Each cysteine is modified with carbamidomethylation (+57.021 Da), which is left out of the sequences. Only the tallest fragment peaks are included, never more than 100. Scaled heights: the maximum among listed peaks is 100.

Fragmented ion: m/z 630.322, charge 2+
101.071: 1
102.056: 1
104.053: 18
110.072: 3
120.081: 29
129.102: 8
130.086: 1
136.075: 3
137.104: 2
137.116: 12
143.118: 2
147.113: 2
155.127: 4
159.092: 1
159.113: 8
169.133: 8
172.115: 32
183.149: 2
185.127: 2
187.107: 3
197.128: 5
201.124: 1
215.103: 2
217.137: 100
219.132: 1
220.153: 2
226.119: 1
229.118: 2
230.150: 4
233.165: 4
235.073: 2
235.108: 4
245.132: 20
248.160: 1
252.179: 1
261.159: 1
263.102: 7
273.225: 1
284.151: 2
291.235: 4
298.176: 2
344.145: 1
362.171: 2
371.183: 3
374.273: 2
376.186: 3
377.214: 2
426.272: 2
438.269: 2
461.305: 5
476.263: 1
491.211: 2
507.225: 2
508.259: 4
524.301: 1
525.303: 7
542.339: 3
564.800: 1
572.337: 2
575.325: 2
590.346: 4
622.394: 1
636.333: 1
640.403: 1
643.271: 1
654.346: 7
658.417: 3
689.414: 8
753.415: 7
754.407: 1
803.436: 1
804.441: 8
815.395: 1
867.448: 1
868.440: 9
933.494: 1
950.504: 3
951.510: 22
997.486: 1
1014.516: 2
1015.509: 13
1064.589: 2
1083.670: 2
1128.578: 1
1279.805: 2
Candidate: MIFDVESM[Oxidation]K[Label:13C(6)15N(2)]K[Label:13C(6)15N(2)] [0.99]
PTMs: oxidation on M8, a heavy SILAC label on K9 and a heavy SILAC label on K10; Chemical formula: C42[13C]12H90N8[15N]4O17S2; Backbone bonds with an ion: 9 of 9; Organism: Homo sapiens; Stretches of unproven order: none
Assignments: 102.056 [immonium E], 104.053 [immonium M], 120.081 [immonium F], 137.116 [y1-H2O], 155.127 [y1], 187.107 [int. DV-CO], 201.124 [int. VE-CO], 215.103 [int. DV], 217.137 [a2], 229.118 [int. VE], 233.165 [int. IF-CO], 235.073 [int. SM[Oxidation]], 235.108 [int. FD-CO], 245.132 [b2], 261.159 [int. IF], 263.102 [int. FD], 273.225 [y2-H2O], 284.151 [int. M[Oxidation]K[Label:13C(6)15N(2)]], 291.235 [y2], 344.145 [int. DVE], 362.171 [int. FDV], 371.183 [int. SM[Oxidation]K[Label:13C(6)15N(2)]], 374.273 [y3-CH4SO], 376.186 [int. IFD], 377.214 [y6^2+], 438.269 [y3], 461.305 [y4-CH4SO], 476.263 [y8-CH4SO^2+], 491.211 [int. FDVE], 507.225 [b4], 508.259 [y8^2+], 525.303 [y4], 564.800 [y9^2+], 590.346 [y5-CH4SO], 636.333 [y5-H2O], 654.346 [y5], 689.414 [y6-CH4SO], 753.415 [y6], 804.441 [y7-CH4SO], 868.440 [y7], 951.510 [y8-CH4SO], 1015.509 [y8], 1064.589 [y9-CH4SO]

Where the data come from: Sample source (organism): Homo sapiens. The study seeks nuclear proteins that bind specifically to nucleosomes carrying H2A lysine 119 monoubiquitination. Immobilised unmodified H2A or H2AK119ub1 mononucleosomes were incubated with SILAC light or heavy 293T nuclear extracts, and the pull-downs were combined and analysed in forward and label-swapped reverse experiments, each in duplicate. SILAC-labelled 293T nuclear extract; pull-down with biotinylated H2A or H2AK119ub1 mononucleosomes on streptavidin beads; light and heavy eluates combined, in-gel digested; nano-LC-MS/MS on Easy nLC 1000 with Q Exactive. The sample: strain: HEK293T; material: nuclear extract pull-down; extract: mononucleosome pull-down, in-gel digest; bait: H2AK119ub1 mononucleosome and unmodified H2A mononucleosome mixed. Peptides were produced with trypsin as the protease. Mass spectrometer: Q Exactive. Fragmentation method: HCD.